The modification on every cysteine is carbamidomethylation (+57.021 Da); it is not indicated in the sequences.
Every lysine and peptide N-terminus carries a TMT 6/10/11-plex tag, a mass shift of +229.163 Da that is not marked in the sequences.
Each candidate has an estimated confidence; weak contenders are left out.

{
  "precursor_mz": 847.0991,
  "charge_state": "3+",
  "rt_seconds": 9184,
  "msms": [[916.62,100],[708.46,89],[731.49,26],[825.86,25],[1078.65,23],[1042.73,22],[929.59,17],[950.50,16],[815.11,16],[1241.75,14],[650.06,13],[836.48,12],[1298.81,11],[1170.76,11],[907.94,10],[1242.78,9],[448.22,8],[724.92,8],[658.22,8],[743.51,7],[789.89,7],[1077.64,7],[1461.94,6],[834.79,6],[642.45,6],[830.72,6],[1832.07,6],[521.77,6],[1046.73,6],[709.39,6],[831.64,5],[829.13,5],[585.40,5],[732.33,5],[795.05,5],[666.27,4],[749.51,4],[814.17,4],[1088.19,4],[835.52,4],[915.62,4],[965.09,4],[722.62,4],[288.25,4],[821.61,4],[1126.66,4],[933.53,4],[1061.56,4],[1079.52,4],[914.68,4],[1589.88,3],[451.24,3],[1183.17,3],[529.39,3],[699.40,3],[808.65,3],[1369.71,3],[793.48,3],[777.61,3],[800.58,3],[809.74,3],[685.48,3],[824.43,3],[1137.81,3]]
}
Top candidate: VAEITGEIQQYQNQPYCLR, probability 99%
Theoretical neutral mass: 2538.2740 Da; Mass error: +0.6 ppm; Matched intensity: 73%; Order not fixed by the main ion series: V1-E3
Marked peaks:
- y2, 288.25
- y3, 448.22
- b3, 529.39
- b4, 642.45
- b10++, 650.06
- y10++, 685.48
- y5, 708.46
- y5 M+1, 709.39
- b11-H2O++, 722.62
- b11++, 731.49
- b5, 743.51
- y11++, 749.51
- b6, 800.58
- y6, 836.48
- b14-H2O++ or b14-NH3++, 907.94
- b14++, 916.62
- b7, 929.59
- y7-NH3, 933.53
- y7, 950.50
- b15++, 965.09
- b8, 1042.73
- b16++, 1046.73
- y8, 1078.65
- y8 M+1, 1079.52
- b17++, 1126.66
- b9, 1170.76
- b18++, 1183.17
- y9, 1241.75
- y9 M+1, 1242.78
- b10, 1298.81
- y10, 1369.71
- b11, 1461.94
- b12, 1589.88
- b14, 1832.07

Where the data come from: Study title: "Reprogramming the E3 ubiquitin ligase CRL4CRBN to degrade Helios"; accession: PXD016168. Sample: Homo sapiens. Sample details: run type: fraction series; strain: Jurkat; material: cells; health: T-cell acute lymphoblastic leukemia cell line; time: 4 hours; tmt channels: vehicle (DMSO) x3, ALV1 1 µM, ALV2 1 µM; fraction: 12. Protease: trypsin. Precursors were fragmented using CID; instrument: Orbitrap Fusion Lumos. Fragment masses are of low resolution, good to about 0.5 m/z.